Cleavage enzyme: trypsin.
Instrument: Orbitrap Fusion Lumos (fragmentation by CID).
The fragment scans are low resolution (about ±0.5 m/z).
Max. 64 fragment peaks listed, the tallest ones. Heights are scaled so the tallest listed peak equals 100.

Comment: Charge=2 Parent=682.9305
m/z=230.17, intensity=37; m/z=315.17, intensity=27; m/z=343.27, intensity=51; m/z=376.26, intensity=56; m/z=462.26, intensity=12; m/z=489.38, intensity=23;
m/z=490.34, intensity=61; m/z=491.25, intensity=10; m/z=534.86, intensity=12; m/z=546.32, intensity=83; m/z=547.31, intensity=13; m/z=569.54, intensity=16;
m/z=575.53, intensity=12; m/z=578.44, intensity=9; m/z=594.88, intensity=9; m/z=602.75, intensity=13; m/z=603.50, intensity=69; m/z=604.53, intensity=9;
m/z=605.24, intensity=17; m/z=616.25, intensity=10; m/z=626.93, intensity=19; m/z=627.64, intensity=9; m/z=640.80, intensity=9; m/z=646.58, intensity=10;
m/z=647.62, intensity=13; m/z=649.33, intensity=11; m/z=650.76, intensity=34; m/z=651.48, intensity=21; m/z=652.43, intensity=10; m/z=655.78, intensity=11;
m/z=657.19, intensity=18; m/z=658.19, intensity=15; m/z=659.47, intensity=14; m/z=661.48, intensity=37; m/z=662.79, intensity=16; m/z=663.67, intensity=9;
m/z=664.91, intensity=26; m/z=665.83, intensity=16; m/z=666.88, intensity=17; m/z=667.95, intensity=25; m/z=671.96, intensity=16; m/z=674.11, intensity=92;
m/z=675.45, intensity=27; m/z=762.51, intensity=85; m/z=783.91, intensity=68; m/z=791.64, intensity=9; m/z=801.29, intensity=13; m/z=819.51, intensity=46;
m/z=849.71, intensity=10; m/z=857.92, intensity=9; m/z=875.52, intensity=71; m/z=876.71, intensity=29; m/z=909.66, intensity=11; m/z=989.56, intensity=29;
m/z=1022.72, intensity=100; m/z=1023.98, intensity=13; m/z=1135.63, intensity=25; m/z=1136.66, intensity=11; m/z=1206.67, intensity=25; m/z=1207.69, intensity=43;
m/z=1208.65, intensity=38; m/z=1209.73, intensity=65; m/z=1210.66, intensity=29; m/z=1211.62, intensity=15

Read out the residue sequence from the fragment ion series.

In neutral form, the 2+ precursor at m/z 682.9305 has a mass of 1363.846 Da.

For the y series, read from the C-terminus and start from water plus a proton (19.018):
y1 376.26: +357.24 = K(+229.16)
y2 489.38: +113.12 = L/I
y3 546.32: +56.94 = G
y4 675.45: +129.13 = E
y5 762.51: +87.06 = S
y6 875.52: +113.01 = L/I
y7 1022.72: +147.20 = F
Step from the final y ion to the whole peptide (MH+): 342.13 = L/I with the terminal +229.16

In the b series, reading runs from the N-terminus and begins at a proton (1.007):
b1 343.27: +342.26 = L/I with the terminal +229.16
b2 490.34: +147.07 = F
b3 603.50: +113.16 = L/I
b5 819.51: +216.01 = possibly D + T, or E + S (order not shown)
b7 989.56: +170.05 = possibly A + V, or G + L/I (order not shown)
From the end of the b ladder to the whole peptide (MH+, less water): 357.28 = K(+229.16)

(tmt)-LFLSEGLK(tmt) matches; calculated mass 1363.848 Da. The steps do not tell L from I, so the letters chosen there are not shown by the ladders.

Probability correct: 0.99
What each peak is: 376.26 is y1 +K(tmt) | 489.38 is y2 +L | 546.32 is y3 +G | 675.45 is y4 +E | 762.51 is y5 +S | 875.52 is y6 +L | 1022.72 is y7 +F | 343.27 is b1 +(tmt)-L | 490.34 is b2 +F | 603.50 is b3 +L | 819.51 is b5 +SE | 989.56 is b7 +GL | 462.26 is a2 | 575.53 is a3 | 674.11 is parent-H2O 2+ | 491.25 is b2 M+1 | 547.31 is y3 M+1 | 604.53 is b3 M+1 | 876.71 is y6 M+1